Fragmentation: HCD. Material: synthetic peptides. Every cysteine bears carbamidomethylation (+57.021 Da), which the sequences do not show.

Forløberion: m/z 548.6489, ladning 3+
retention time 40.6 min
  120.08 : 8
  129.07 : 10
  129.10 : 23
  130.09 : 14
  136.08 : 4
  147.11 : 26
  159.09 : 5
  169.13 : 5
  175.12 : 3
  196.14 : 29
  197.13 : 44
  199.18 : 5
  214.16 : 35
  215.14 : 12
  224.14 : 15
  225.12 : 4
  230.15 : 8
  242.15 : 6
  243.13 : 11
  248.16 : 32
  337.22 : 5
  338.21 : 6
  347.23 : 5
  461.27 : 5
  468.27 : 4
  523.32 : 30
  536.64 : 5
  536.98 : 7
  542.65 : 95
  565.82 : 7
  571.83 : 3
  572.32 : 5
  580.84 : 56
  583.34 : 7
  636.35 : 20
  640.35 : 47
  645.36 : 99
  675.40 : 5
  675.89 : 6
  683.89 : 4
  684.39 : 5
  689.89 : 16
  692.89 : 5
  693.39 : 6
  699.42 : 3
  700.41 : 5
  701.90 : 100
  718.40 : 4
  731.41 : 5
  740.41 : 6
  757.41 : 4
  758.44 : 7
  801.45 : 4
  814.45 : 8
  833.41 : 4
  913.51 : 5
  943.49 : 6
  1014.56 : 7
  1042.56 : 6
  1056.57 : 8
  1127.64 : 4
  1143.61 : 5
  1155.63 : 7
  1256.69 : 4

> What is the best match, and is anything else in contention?
1. QILEDTIRTLNVTK, probability 0.99

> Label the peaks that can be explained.
129.10 is y1-H2O; 130.09 is y1-NH3; 147.11 is y1; 197.13 is internal TI-H2O; 214.16 is a2; 215.14 is internal TI; 224.14 is b2-H2O; 225.12 is b2-NH3; 230.15 is y2-H2O; 242.15 is b2; 243.13 is internal LE; 248.16 is y2; 337.22 is b3-H2O; 338.21 is y6++; 347.23 is y3; 461.27 is y4; 468.27 is y12+++; 523.32 is y9++; 542.65 is parent-H2O+++; 571.83 is y10-H2O++; 572.32 is y10-NH3++; 580.84 is y10++; 583.34 is b10-H2O++; 636.35 is y11-H2O++; 640.35 is b11-H2O++; 645.36 is y11++; 675.40 is y6; 689.89 is b12-H2O++; 692.89 is y12-H2O++; 693.39 is y12-NH3++; 701.90 is y12++; 740.41 is b13-H2O++; 758.44 is y13++